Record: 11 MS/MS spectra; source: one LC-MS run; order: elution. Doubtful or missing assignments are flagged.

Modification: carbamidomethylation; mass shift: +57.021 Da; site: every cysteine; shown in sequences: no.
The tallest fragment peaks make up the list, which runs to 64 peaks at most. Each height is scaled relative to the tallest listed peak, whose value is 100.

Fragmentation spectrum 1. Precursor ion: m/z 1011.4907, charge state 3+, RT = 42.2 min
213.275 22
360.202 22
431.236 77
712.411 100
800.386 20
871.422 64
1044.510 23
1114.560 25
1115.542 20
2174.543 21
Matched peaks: 360.20 = y3, 431.24 = y4, 712.41 = y7, 800.39 = b7, 871.42 = b8, 1114.56 = y11
Candidate peptides:
* VQDRTAEAPAGTTTGFANQADTDPAIAANR at M+2 [toss-up]

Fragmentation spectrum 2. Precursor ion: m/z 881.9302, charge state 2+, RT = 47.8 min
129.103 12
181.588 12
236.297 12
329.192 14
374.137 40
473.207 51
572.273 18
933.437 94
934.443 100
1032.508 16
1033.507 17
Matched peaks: 329.19 = y3, 374.14 = internal PEM(ox), 473.21 = internal VPEM(ox), 572.27 = internal PEM(ox)VV, 933.44 = y9, 934.44 = y9 isotope, 1032.51 = y10, 1033.51 = y10 isotope
Candidate peptides:
* ASVPEM(ox)VVPYGDTAPGR at M+1 [toss-up]

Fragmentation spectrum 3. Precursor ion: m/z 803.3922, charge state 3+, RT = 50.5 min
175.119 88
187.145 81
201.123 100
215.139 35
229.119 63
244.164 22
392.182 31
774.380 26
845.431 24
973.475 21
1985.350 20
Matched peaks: 175.12 = y1, 201.12 = a2, 229.12 = b2, 392.18 = b3, 774.38 = y6, 845.43 = y7, 973.48 = y8
Candidate peptides:
* DLYAQTQRELSEQANTQQQR at M+1 [very likely]

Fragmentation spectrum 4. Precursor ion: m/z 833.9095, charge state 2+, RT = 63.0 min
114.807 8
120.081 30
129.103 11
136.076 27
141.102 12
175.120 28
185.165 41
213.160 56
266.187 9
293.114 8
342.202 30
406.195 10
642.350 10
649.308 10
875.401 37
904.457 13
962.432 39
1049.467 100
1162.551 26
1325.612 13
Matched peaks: 136.08 = imm Y, 175.12 = y1, 185.17 = a2, 213.16 = b2, 293.11 = internal EY, 342.20 = b3, 406.20 = internal LEY, 649.31 = y5, 875.40 = y7, 962.43 = y8, 1049.47 = y9, 1162.55 = y10, 1325.61 = y11
Candidate peptides:
* VLEYLSSPEW(ox)ANSR [likely]

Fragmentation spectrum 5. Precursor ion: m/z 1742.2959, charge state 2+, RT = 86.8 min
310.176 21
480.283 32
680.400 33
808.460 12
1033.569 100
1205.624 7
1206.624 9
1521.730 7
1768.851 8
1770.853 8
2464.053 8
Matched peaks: 310.18 = y2, 480.28 = y4, 680.40 = y6, 808.46 = y8, 1033.57 = y10, 1205.62 = y12, 1206.62 = y12 isotope, 1768.85 = y17
Candidate peptides:
* IINDGGTADYDGYSGDVTFDEAGDPQGASIGIYK at M+2 [toss-up]

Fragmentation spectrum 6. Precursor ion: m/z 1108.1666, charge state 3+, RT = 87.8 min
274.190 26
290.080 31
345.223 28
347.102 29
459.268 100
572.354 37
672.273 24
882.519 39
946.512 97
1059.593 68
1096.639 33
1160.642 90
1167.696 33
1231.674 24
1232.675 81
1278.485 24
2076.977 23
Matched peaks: 274.19 = y2, 290.08 = internal CE, 345.22 = y3, 347.10 = b3, 459.27 = y4, 572.35 = y5, 882.52 = y8-CH4SO, 946.51 = y8, 1059.59 = y9, 1096.64 = y10-CH4SO, 1160.64 = y10, 1231.67 = y11, 1232.68 = y11 isotope
Candidate peptides:
* GCECVGYQAHDPQGNEDTAATLNM(ox)LINAVR at M+2 [very likely]

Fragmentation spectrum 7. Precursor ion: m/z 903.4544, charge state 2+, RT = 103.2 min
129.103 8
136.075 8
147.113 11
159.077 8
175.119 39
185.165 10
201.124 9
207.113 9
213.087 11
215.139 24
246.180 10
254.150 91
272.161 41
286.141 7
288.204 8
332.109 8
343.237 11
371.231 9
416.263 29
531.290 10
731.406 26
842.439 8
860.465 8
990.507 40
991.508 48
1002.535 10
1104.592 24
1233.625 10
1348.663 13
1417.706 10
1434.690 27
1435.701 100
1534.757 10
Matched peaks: 159.08 = b2, 175.12 = y1, 201.12 = internal SL, 254.15 = b3-H2O, 272.16 = b3, 288.20 = y2, 332.11 = internal SDE, 343.24 = a4, 371.23 = b4, 416.26 = y3, 531.29 = y4, 731.41 = y6, 842.44 = y7-H2O, 860.47 = y7, 991.51 = y8, 1104.59 = y9, 1233.63 = y10, 1348.66 = y11, 1435.70 = y12, 1534.76 = y13
Candidate peptides:
* ASLVSDEIMQ(deam)SIDQLR [very likely]

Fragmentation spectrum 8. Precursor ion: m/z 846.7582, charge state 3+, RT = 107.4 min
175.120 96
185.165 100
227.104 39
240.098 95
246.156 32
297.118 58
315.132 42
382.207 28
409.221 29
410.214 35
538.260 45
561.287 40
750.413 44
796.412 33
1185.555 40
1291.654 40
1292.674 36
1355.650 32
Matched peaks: 175.12 = y1, 240.10 = b2-H2O, 246.16 = y2, 297.12 = b3-H2O, 315.13 = b3, 409.22 = y3, 538.26 = y4, 750.41 = y6, 796.41 = b8, 1185.56 = y9, 1291.65 = y11-CH4SO, 1355.65 = y11
Candidate peptides:
* EQGIPTLGLCLGLQCM(ox)VIEYAR at M+1 [toss-up]
* EQGIPTLGICLGLQCM(ox)VIEYAR at M+1 [long shot]
The sequence fits with Ile and with Leu.

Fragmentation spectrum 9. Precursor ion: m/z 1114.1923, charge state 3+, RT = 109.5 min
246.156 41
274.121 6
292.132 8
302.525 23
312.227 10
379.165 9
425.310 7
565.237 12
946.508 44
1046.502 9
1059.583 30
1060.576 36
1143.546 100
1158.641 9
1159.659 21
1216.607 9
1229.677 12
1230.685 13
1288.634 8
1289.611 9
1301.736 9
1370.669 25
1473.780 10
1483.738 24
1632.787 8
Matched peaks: 246.16 = y2, 274.12 = b2, 565.24 = b5, 1046.50 = y10, 1143.55 = y11, 1370.67 = y13, 1483.74 = y14
Candidate peptides:
* WSSGFICAPMPADLADHLNLPPMVAASEDAR at M+1 [toss-up]

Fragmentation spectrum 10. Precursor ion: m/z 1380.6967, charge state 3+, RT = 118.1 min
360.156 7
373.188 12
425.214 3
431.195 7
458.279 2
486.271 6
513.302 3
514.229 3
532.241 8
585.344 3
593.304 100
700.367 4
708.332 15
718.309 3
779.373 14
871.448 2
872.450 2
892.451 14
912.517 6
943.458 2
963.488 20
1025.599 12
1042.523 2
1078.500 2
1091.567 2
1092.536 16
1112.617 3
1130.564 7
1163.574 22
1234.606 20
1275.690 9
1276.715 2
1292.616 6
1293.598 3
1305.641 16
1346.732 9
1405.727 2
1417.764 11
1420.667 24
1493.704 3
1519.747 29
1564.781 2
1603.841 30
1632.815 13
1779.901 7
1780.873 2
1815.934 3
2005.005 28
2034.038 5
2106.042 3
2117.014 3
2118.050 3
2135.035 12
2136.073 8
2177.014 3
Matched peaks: 360.16 = internal PDF, 373.19 = internal PQF, 425.21 = y3, 431.20 = internal PDFA, 486.27 = internal PQFI, 513.30 = b5, 532.24 = internal PDFAT, 585.34 = internal PQFIV, 593.30 = y5, 700.37 = internal PQFIVD, 708.33 = y6, 779.37 = y7, 892.45 = y8, 912.52 = b9, 963.49 = y9, 1025.60 = b10, 1092.54 = y10, 1112.62 = b11, 1163.57 = y11, 1234.61 = y12, 1275.69 = b12, 1305.64 = y13, 1346.73 = b13, 1417.76 = b14, 1420.67 = y14, 1519.75 = y15, 1603.84 = b16, 1632.82 = y16, 1779.90 = y17, 1815.93 = b18, 2005.01 = y19, 2034.04 = b20, 2106.04 = y20, 2118.05 = b21-NH3, 2135.04 = b21
Candidate peptides:
* ALKAEGKDVISYAAGEPDFATPQFIVDAAAEALADPASYR at M+1 [near certain]

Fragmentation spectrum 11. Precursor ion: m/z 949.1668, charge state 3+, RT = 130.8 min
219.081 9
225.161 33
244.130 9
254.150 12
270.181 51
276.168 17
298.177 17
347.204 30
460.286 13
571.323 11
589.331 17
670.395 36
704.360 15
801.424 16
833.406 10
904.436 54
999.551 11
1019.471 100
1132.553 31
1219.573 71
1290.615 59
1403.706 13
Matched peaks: 244.13 = internal TAA, 270.18 = b3, 276.17 = y2, 347.20 = y3, 460.29 = y4, 571.32 = b6, 589.33 = y5, 670.40 = b7, 704.36 = y6, 833.41 = y7, 904.44 = y8, 999.55 = b10, 1019.47 = y9, 1132.55 = y10, 1219.57 = y11, 1290.62 = y12, 1403.71 = y13
Candidate peptides:
* VAVPFGVTDLAQTAALASLDAEDELATR at M+1 [likely]
* VAVPFGVTDLAQVAALASLDAEDELATR at M+3 [long shot]
More than one peptide fits the precursor and some of the fragments.

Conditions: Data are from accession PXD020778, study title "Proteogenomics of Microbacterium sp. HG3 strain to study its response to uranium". Organism: Microbacterium sp. Conditions of this sample: strain: HG3. The protease used was trypsin. The peptides were measured on Q Exactive HF.